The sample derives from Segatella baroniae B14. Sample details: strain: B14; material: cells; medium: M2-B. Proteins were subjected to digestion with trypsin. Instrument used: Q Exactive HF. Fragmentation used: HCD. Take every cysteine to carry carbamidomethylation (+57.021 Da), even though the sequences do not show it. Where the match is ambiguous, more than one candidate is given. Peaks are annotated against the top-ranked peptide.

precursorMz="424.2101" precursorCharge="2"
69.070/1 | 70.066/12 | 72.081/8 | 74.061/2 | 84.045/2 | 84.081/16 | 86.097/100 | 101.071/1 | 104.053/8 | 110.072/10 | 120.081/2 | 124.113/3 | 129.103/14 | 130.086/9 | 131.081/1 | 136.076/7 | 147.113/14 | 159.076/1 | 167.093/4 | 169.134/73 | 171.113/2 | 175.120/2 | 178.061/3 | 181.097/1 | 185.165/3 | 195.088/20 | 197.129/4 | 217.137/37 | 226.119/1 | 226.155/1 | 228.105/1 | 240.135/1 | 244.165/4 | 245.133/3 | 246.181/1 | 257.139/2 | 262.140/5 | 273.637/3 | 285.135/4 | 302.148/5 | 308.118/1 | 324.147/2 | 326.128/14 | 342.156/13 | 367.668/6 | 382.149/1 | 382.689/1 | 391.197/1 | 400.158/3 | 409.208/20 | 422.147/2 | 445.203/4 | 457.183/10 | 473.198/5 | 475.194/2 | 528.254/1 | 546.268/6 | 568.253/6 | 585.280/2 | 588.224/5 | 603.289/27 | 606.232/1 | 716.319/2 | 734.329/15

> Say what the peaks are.
147.11 = y1 +K, 262.14 = y2 +D, 409.21 = y3 +F, 546.27 = y4 +H, 273.64 = y4(2+), 603.29 = y5 +G, 734.33 = y6 +M, 367.67 = y6(2+), 245.13 = b2 +LM, 129.10 = y1-H2O, 130.09 = y1-NH3, 391.20 = y3-H2O, 528.25 = y4-H2O, 585.28 = y5-H2O, 716.32 = y6-H2O, 342.16 = b6-H2O(2+), 217.14 = a2, 167.09 = int. GH-CO, 195.09 = int. GH, 257.14 = int. HF-CO, 285.14 = int. HF, 326.13 = int. MGH, 457.18 = int. GHFD, 473.20 = int. MGHF, 84.08 = imm. K-NH3, 86.10 = imm. L/I, 104.05 = imm. M, 110.07 = imm. H, 120.08 = imm. F

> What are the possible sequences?
LMGHFDK
Probability correct: 0.99

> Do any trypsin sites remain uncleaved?
No, none.

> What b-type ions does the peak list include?
b2.